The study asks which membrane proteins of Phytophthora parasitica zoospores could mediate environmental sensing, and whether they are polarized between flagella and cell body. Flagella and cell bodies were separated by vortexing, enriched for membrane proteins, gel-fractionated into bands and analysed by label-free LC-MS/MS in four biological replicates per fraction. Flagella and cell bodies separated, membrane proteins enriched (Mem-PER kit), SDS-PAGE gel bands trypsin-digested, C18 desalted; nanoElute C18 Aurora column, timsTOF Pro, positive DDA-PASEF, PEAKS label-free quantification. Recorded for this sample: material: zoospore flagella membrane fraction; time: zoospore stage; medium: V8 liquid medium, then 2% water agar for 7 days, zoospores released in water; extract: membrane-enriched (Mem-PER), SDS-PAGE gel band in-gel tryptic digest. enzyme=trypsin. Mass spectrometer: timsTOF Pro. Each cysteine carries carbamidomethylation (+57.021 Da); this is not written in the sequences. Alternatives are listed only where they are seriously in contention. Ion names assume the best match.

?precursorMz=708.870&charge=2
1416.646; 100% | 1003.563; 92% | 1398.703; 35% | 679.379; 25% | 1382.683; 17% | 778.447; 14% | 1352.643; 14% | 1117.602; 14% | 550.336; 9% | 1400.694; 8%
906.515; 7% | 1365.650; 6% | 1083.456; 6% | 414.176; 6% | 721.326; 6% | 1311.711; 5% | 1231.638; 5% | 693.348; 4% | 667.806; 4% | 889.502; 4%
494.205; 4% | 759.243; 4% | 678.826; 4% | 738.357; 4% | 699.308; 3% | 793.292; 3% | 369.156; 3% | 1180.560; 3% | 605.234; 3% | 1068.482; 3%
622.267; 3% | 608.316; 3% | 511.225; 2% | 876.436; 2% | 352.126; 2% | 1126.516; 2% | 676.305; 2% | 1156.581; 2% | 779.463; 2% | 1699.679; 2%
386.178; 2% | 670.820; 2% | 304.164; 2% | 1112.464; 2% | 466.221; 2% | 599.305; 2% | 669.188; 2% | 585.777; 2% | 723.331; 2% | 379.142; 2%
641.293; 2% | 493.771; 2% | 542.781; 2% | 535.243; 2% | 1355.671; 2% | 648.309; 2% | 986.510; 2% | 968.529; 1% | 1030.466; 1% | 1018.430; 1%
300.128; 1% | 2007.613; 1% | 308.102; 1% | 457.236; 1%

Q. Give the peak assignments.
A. 550.34 y4, 679.38 y5 +E, 778.45 y6 +V, 906.52 y7 +Q, 1003.56 y8 +P, 1117.60 y9 +N, 1231.64 y10 +N, 300.13 b3 +ANN, 414.18 b4 +N, 511.23 b5 +P, 738.36 b7 +QV, 1030.47 b9 +EY, 493.77 y8-NH3^2, 494.21 b5-NH3, 622.27 b6-NH3, 721.33 b7-NH3, 1126.52 b10-NH3, 386.18 a4

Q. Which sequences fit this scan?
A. ANNNPQVEYIVR
Conf.: 99%

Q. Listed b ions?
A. b3, b4, b5, b7 and b9.

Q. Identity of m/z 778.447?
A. What appears at m/z 778.447 is y6, namely the last 6 residues (VEYIVR), charge 1+.

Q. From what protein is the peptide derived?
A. Tetratricopeptide repeat protein 26 (AM587_10014255, A0A0W8C5N9), residues 536 to 547; the same sequence is also encoded elsewhere (other genes: 2).

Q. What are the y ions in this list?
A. y4, y5, y6, y7, y8, y9 and y10.